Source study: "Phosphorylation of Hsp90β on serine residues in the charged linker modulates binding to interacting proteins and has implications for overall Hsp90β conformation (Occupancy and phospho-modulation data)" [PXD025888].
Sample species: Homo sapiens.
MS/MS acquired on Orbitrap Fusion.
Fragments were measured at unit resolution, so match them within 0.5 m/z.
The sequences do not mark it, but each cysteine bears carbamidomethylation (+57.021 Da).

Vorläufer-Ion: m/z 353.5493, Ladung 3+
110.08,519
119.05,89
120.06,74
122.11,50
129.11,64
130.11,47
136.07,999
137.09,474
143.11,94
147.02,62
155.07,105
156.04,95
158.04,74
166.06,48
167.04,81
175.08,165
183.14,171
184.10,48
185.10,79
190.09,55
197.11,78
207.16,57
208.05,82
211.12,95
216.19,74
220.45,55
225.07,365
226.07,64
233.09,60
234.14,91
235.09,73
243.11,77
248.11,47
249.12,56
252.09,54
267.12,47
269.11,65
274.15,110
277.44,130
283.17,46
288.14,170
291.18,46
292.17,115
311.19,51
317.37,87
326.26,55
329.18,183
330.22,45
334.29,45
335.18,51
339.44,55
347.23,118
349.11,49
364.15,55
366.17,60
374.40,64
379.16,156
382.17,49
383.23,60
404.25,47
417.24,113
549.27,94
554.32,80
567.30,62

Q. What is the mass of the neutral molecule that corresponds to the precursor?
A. Applying (m/z − 1.00728) × 3 yields 1057.626 Da.

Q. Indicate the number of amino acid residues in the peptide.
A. Peptide length = 9 residues.

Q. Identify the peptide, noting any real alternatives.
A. K[Label:13C(6)15N(2)]PLYGISHK[Label:13C(6)15N(2)] (prob. 99%)

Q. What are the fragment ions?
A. 110.08 -> imm H, 136.07 -> imm Y, 155.07 -> y1, 234.14 -> b2, 274.15 -> y2-18, 292.17 -> y2, 329.18 -> b3-18, 347.23 -> b3, 379.16 -> y3, 549.27 -> y5, 567.30 -> b5

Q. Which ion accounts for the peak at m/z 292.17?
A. m/z 292.17 is y2: the last 2 residues (HK), charge 1+.